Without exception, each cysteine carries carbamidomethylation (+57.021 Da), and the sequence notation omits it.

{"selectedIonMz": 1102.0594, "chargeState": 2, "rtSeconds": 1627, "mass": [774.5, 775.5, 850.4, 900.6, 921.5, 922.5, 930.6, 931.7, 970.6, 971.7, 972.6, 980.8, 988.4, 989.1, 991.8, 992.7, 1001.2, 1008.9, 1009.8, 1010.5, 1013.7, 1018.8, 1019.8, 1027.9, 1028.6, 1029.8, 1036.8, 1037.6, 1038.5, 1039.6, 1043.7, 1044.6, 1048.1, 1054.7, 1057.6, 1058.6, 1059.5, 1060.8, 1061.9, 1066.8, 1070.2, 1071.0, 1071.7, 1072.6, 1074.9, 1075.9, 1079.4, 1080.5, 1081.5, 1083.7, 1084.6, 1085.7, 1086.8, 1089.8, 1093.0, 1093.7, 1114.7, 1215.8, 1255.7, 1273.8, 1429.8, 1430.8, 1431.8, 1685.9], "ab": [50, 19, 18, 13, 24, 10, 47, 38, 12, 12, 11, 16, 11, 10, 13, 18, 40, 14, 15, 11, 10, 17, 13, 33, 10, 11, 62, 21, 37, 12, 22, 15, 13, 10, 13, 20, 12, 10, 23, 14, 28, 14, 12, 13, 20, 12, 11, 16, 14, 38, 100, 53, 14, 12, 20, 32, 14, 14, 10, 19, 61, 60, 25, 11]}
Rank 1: IEVQDTSGGTTALRPSASTQAL
P(correct): 0.90
Competing matches: none in contention
Mods: none
Calculated monoisotopic mass: 2202.1128 Da
Precursor mass error: -3.9 ppm
Matched intensity: 36%
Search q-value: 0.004
Observed mass: 2202.104 Da
Labelled peaks: y8 = 774.5, y8 iso1 = 775.5, y9 = 930.6, b10-H2O = 970.6, b10 = 988.4, b20 2+ = 1001.2, b21 2+ or y21-H2O 2+ = 1036.8, y10 = 1043.7, y10 iso1 = 1044.6, b11-H2O = 1071.7, b11-NH3 = 1072.6, y11 = 1114.7, y12 = 1215.8, b13-H2O = 1255.7, b13 = 1273.8, b14 = 1429.8, y15 = 1430.8, y15 iso1 = 1431.8

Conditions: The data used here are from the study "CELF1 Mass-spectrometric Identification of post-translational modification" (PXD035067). The analysed material came from Homo sapiens. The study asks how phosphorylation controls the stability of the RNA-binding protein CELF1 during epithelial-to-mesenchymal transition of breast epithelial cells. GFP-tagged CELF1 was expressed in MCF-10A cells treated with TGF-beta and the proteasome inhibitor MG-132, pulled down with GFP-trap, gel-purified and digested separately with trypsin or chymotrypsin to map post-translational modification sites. Sample details: strain: MCF-10A; material: cells, GFP-CELF1 immunoprecipitate gel band; genotype: overexpression of GFP-tagged wild-type CELF1; extract: trypsin digest. Digestion of the proteins employed trypsin. Fragmentation by CID; spectra measured on Orbitrap Fusion Lumos. Expect fragment mass errors of up to 0.5 m/z.